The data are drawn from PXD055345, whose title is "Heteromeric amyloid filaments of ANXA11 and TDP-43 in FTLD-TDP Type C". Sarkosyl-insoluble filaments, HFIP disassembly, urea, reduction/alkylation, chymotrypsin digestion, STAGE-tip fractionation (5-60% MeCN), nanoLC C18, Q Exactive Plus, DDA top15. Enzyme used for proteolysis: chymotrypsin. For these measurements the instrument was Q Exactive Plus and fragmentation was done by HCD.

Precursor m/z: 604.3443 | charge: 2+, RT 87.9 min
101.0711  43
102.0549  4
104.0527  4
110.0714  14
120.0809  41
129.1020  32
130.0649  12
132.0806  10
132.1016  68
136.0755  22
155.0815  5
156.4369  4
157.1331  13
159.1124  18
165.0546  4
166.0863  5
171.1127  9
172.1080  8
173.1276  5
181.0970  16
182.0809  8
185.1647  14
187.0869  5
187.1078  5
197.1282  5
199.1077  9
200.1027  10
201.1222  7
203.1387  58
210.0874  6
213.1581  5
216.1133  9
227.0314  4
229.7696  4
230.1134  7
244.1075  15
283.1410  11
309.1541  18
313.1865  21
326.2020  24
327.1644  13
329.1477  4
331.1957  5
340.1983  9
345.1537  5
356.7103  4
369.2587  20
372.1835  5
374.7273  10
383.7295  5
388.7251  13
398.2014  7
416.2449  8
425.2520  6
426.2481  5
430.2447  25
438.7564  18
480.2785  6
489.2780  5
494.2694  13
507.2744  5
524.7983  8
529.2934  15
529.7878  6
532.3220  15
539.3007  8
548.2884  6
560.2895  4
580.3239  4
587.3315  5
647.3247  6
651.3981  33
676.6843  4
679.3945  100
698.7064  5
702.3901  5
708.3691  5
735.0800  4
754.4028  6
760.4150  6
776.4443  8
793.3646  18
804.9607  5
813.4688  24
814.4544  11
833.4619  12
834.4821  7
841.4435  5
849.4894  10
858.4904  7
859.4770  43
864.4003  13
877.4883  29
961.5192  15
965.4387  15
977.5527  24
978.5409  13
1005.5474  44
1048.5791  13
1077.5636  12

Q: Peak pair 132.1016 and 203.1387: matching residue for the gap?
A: A gap of 71.0371 fits alanine (A), residue mass 71.0371.

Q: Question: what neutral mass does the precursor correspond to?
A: 1206.674 Da, which is the difference m/z − 1.00728 multiplied by 2.

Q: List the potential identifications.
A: VIRYFPTQAL - near certain

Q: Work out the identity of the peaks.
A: 679.39 b5 | 132.10 y1 | 203.14 y2 | 1005.55 b8 | 859.48 b7-18 | 101.07 Q immonium | 120.08 F immonium | 651.40 a5 | 877.49 b7 | 430.24 b7-18^2 | 977.55 a8 | 136.08 Y immonium | 313.19 y3-18 | 369.26 b3 | 309.15 int(PTQ-18) | 181.10 int(PT-18) | 529.29 y5 | 532.32 b4 | 185.16 a2 | 388.73 b6^2 | 494.27 b8-18^2 | 327.16 int(PTQ) | 200.10 int(QA) | 849.49 a7 | 171.11 int(PT-28) | 199.11 int(PT) | 340.20 b5^2 | 776.44 b6 | 172.11 int(QA-28) | 230.11 int(TQ) | 398.20 int(PTQA) | 529.79 b9-18^2 | 213.16 b2 | 331.20 y3 | 580.32 int(IRYF)

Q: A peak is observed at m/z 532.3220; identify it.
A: The m/z 532.3220 peak is b4, meaning the first 4 residues (VIRY), charge 1+.